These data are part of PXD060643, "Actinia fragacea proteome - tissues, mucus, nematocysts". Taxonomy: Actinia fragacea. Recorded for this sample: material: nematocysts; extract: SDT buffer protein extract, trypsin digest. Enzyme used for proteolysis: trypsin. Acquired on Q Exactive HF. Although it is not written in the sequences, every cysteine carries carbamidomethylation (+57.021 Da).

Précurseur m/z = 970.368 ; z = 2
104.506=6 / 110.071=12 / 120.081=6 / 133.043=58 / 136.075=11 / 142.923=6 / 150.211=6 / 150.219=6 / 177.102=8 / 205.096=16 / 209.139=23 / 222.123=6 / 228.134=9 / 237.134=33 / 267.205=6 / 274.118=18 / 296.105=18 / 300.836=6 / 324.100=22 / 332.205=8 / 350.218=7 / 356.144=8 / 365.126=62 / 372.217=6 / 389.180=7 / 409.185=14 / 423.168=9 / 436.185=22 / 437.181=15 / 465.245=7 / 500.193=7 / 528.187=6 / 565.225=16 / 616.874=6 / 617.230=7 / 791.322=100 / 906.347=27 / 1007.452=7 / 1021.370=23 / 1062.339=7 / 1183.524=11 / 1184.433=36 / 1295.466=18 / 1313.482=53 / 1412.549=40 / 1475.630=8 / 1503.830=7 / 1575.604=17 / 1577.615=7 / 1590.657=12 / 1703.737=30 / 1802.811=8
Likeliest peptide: GFCYVEYDDPEECEK [high, 99%]
Mods: only the fixed ones
From protein: RNA-binding protein with serine-rich domain 1-like (LOC116298876, A0A6P8I7R9)
Measured neutral mass: 1938.721 Da
Residues the ladder does not order: G1-F2, P10-E11, C13-K15
Marked peaks:
436.185  y3
565.225  y4
791.322  y6
906.347  y7
1021.370  y8
1184.433  y9
1313.482  y10
1412.549  y11
1575.604  y12
205.096  b2
365.126  b3
528.187  b4
1295.466  y10-H2O
177.102  a2
500.193  a4
296.105  int CY-CO
324.100  int CY
356.144  int PEE
423.168  int CYV
120.081  imm(F)
133.043  imm(C(cam))
136.075  imm(Y)